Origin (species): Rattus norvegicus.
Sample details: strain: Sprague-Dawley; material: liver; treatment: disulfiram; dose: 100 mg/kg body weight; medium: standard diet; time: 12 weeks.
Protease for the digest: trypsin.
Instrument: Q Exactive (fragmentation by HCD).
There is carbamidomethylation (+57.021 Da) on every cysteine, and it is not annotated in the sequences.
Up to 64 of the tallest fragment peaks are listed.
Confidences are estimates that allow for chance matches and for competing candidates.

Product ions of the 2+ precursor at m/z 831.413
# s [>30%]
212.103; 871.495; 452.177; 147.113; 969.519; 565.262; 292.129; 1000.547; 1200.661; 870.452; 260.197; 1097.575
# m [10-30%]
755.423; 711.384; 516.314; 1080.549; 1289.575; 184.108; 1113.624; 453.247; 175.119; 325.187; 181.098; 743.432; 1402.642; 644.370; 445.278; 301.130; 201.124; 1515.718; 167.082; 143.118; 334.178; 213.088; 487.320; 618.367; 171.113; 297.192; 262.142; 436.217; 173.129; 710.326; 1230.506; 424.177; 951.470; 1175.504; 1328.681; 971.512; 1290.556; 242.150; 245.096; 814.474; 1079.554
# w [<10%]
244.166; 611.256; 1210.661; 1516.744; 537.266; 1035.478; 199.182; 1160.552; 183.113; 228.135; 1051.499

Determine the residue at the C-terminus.
Lysine, i.e. K.

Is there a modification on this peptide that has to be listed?
Yes; cyclisation to pyroglutamate on the N-terminus.

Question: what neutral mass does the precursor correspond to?
1660.811 Da, found by subtracting 1.00728 from the m/z and multiplying the difference by 2.

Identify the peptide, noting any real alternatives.
(pyro)-QEPNLQVDHMNLLK (prob. 90%)

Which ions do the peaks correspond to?
* 147.11 = y1
* 213.09 = a2
* 260.20 = y2
* 325.19 = internal PNL
* 452.18 = b4
* 453.25 = internal PNLQ
* 487.32 = y4
* 537.27 = a5
* 565.26 = b5
* 618.37 = y5
* 711.38 = y12++
* 755.42 = y6
* 870.45 = y7
* 969.52 = y8
* 1080.55 = y9-NH3
* 1097.58 = y9
* 1175.50 = b10
* 1210.66 = y10
* 1402.64 = b12
* 1515.72 = b13

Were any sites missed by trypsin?
No site was missed.